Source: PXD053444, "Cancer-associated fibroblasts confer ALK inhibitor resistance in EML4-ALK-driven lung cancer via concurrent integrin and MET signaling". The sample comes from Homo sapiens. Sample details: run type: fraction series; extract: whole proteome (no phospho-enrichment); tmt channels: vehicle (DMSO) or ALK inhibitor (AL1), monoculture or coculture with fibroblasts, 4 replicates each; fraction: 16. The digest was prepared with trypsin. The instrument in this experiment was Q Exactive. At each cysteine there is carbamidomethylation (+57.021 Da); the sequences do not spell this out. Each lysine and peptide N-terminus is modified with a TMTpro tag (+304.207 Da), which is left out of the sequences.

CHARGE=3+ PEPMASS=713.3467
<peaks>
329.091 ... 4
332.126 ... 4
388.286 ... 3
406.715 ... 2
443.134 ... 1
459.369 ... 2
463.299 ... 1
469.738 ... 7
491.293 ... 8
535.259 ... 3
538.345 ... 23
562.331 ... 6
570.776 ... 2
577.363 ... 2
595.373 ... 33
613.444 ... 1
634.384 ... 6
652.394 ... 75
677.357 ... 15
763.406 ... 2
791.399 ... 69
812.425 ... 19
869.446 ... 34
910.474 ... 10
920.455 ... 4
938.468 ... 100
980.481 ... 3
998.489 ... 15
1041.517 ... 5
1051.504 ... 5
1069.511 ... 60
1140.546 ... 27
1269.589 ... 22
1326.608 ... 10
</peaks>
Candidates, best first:
* WADNFMAEGCGGSK	almost certain, 99%
Formula: C80[13C]14H142N20[15N]4O28S2
Monoisotopic mass: 2137.0218 Da
Mass error: -1.6 ppm
Share of listed intensity explained: 92%
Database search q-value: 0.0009
Protein match: Solute carrier family 35 member F6 (SLC35F6, Q8N357)
Residues: 27-40
Protein's organism: Homo sapiens
Neutral mass: 2137.018 Da
Interpreted peaks: 332.126 = int(MAE) | 406.715 = y5²⁺ | 463.299 = a1 | 491.293 = b1 | 562.331 = b2 | 577.363 = y3-H2O | 595.373 = y3 | 634.384 = y4-H2O | 652.394 = y4 | 677.357 = b3 | 763.406 = a4 | 791.399 = b4 | 812.425 = y5 | 869.446 = y6 | 910.474 = a5 | 920.455 = b5-H2O | 938.468 = b5 | 980.481 = y7-H2O | 998.489 = y7 | 1041.517 = a6 | 1051.504 = b6-H2O | 1069.511 = b6 | 1140.546 = b7 | 1269.589 = b8 | 1326.608 = b9